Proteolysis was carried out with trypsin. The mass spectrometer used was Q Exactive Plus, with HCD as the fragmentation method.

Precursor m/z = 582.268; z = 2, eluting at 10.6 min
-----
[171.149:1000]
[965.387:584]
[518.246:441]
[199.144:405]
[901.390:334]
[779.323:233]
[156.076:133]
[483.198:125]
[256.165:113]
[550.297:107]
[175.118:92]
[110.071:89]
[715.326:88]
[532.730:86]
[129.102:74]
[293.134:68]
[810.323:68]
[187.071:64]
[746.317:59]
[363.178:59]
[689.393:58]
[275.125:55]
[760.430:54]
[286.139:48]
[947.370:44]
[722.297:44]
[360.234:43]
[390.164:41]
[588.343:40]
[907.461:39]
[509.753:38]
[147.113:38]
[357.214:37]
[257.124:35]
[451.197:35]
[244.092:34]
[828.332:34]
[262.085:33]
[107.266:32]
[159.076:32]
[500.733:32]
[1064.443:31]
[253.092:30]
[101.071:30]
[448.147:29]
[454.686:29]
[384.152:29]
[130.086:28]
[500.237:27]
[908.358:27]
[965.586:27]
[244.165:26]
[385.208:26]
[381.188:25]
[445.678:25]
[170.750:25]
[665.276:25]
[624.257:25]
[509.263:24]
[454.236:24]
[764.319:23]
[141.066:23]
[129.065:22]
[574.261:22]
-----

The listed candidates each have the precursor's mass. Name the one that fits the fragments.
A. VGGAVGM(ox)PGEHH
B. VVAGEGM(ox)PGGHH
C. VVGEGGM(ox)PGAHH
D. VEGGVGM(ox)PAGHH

Candidate C, VVGEGGM(ox)PGAHH. Match counts for b and y ions: 4 for A, 7 for B, 16 for C and 8 for D.

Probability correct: 99%
Fragment annotation: 156.076: y1 | 293.134: y2 | 518.246: y5 | 665.276: y6 | 722.297: y7 | 779.323: y8 | 390.164: y8^2+ | 908.358: y9 | 454.686: y9^2+ | 965.387: y10 | 483.198: y10^2+ | 1064.443: y11 | 532.730: y11^2+ | 199.144: b2 | 256.165: b3 | 385.208: b4 | 275.125: y2-H2O | 715.326: y8-CH4SO | 445.678: y9-H2O^2+ | 901.390: y10-CH4SO | 947.370: y10-H2O | 451.197: y10-CH4SO^2+ | 500.733: y11-CH4SO^2+ | 171.149: a2 | 357.214: a4 | 159.076: GE-CO internal | 187.071: GE internal | 244.092: GEG internal | 262.085: GGM(ox) internal | 286.139: VGE internal | 363.178: PGAH internal | 110.071: Imm-H
Apparently also in the isolation window: AGQM(ox)ATLDGKR (2+), giving 129.065: b2 | 175.118: y1 | 257.124: b3 | 360.234: y3 | 588.343: y5 | 689.393: y6 | 760.430: y7 | 907.461: y8